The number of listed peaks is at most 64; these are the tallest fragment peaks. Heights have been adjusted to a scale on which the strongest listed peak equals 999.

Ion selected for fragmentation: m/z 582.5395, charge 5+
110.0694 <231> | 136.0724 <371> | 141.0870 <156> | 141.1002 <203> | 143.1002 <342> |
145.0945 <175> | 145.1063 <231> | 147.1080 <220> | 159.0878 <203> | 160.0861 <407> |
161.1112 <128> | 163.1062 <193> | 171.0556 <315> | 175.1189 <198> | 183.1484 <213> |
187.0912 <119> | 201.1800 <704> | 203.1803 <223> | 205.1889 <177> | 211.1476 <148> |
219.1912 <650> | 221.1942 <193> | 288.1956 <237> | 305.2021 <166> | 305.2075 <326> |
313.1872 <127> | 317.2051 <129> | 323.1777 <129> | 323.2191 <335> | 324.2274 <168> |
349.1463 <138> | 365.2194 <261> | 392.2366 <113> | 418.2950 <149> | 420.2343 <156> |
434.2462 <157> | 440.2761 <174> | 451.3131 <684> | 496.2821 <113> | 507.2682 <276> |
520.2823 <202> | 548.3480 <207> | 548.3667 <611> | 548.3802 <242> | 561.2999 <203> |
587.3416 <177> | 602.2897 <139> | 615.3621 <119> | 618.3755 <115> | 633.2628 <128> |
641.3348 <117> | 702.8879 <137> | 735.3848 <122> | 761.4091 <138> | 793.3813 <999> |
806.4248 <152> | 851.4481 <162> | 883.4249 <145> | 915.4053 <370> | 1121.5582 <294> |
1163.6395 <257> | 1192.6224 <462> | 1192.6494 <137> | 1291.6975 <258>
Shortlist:
#1 (+304.21)-SRPSSASSGAVLYGQPLLVSVPK(+304.21)	0.90
PTMs: an iTRAQ 8-plex tag on the N-terminus and an iTRAQ 8-plex tag on K23
Elemental formula: C116[13C]14H218N34[15N]2O38
Calculated mass: 2907.6643 Da
Share of listed intensity explained: 18%
Backbone bonds with an ion: 8 of 22
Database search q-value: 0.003
From protein: Ubiquitin carboxyl-terminal hydrolase 4 (Usp4, P35123)
Organism: Mus musculus
Neutral mass: 2907.661 Da
Residues whose order the peaks leave open: S1-R2, P3-G9, Y13-S20
Peak identities: 451.3131 y1+; 548.3667 y2+; 324.2274 y3++; 548.3480 b2+; 561.2999 b9++; 1192.6224 b10+; 1291.6975 b11+; 702.8879 b12++

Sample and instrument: The sample originates from Mus musculus. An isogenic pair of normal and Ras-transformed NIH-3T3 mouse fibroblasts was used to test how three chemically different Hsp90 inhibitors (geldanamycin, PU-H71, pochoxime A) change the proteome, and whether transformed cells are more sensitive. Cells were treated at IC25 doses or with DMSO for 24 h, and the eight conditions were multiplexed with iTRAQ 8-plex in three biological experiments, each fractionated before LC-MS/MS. The sample: material: cultured fibroblast cells; time: 24 h treatment; medium: DMEM with 10% fetal bovine serum; mixed in run: normal NIH-3T3 and Ras-transformed NIH-3T3 cells treated with vehicle (DMSO), geldanamycin, PU-H71 or pochoxime A. Protease: trypsin. Data acquired on TripleTOF 5600.